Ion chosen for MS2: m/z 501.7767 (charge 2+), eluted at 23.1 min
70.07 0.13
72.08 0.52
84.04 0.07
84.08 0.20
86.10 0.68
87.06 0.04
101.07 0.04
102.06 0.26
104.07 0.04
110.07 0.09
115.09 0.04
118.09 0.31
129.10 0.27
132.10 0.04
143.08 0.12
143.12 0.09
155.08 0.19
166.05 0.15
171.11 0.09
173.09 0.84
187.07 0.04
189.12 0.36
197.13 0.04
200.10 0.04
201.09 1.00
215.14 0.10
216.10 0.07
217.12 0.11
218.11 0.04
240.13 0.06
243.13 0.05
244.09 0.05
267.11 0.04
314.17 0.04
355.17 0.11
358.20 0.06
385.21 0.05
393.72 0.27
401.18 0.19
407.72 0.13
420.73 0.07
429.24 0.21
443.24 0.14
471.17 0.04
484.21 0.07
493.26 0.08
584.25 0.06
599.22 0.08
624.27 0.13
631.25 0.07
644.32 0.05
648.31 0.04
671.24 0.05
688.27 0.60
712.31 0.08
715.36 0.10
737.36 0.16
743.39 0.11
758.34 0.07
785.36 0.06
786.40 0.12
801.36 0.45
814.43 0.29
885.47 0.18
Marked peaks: y1 118.09, y2 189.12, b5 644.32, b6 743.39, b7 814.43, b7 2+ 407.72, b8 885.47, b8 2+ 443.24, y2-H2O 171.11, b2-H2O 240.13, precursor-NH3 2+ 493.26, V immonium 72.08, E-H2O immonium 84.04, K-NH3 immonium 84.08, E immonium 102.06
Proposed peptides: {"KEKEEVAAV": "99%"}
Mods: none
Chemical formula: C43H75N11O16
Calculated mass: 1001.5393 Da
Mass error: -0.5 ppm
Bonds covered: 4 of 8
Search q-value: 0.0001
Protein match: Sperm surface protein Sp17 (SPA17, Q15506)
Location: 111-119
Apparently also in the isolation window: AELGM[+15.9949]EHQA (2+), giving b2 201.09, y2 218.11, b3 314.17, y3 355.17, y4 484.21, y5 631.25, y6 688.27, y7 801.36

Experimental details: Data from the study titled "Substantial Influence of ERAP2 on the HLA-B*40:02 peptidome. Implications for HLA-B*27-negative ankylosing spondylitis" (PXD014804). The sample derives from Homo sapiens. Sample conditions: strain: HMy2.C1R transfected with HLA-B*40:02; material: B lymphoblastoid cells; extract: HLA class I-bound peptides (W6/32 immunoaffinity, acid elution). The peptides were analyzed without enzymatic digestion. Instrument: Q Exactive, HCD.